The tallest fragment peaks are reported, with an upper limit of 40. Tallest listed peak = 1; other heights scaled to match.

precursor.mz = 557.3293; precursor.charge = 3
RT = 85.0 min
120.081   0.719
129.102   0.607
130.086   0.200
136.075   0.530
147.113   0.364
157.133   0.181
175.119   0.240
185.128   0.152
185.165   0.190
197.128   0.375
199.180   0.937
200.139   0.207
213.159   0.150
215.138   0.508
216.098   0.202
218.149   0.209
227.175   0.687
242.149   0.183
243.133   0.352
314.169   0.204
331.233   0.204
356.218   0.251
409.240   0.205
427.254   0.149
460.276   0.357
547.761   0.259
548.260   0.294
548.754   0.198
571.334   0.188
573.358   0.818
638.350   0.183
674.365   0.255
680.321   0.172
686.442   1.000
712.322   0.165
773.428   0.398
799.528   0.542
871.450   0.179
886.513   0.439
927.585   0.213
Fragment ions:
y1-H2O	129.10
y1-NH3	130.09
y1	147.11
int. LA-CO	157.13
int. LA	185.13
int. IL-CO	199.18
y2-H2O	200.14
a2	215.14
int. SQ	216.10
y2	218.15
int. IL	227.18
int. LQ	242.15
b2	243.13
b3	314.17
y3	331.23
int. LIE	356.22
b4-H2O	409.24
b4	427.25
y4	460.28
y5	573.36
b6-H2O	638.35
y6	686.44
y7	799.53
b8	871.45
y8	927.59
Possible peptides:
- ELALQTSQILIELAK (very high)
Chemical formula: C75H132N18O24; Matched intensity: 67%; Cleavages seen: 11 of 14; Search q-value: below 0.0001; From protein: RNA helicase (100119050, A0A7M7TBZ7); Residues: 134-148; Order taken from the database: E1-L2, Q5-S7

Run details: Sample organism: Nasonia vitripennis. Enzymatic digestion was performed using trypsin. The mass spectrometer was Q Exactive HF.